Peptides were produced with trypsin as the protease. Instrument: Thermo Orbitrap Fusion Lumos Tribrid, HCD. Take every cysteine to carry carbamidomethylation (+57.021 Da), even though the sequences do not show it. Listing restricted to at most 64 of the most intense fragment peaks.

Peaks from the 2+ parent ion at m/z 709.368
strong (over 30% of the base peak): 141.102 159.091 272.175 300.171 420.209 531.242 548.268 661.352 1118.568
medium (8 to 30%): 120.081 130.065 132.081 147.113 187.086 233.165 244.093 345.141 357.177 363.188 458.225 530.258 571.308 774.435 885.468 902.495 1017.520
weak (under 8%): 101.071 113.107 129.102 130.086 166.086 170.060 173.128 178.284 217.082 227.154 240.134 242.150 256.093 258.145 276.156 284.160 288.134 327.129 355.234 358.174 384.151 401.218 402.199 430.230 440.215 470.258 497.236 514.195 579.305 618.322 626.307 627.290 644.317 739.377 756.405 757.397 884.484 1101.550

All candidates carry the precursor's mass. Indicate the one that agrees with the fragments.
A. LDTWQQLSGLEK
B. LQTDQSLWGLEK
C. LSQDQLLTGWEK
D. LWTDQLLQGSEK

(D)
Matching the b and y ions to the spectrum gives 4 for A, 4 for B, 2 for C and 12 for D.

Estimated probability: 0.99
What each peak is: 147.113 = y1, 276.156 = y2, 363.188 = y3, 420.209 = y4, 548.268 = y5, 661.352 = y6, 774.435 = y7, 902.495 = y8, 1017.520 = y9, 1118.568 = y10, 300.171 = b2, 401.218 = b3, 129.102 = y1-H2O, 130.086 = y1-NH3, 258.145 = y2-H2O, 402.199 = y4-H2O, 530.258 = y5-H2O, 531.242 = y5-NH3, 884.484 = y8-H2O, 885.468 = y8-NH3, 1101.550 = y10-NH3, 739.377 = b6-H2O, 272.175 = a2, 217.082 = int(TD), 242.150 = int(QL), 244.093 = int(DQ), 288.134 = int(WT), 327.129 = int(TDQ-H2O), 345.141 = int(TDQ), 355.234 = int(QLL), 357.177 = int(DQL), 458.225 = int(TDQL), 470.258 = int(DQLL), 101.071 = imm(Q), 159.091 = imm(W)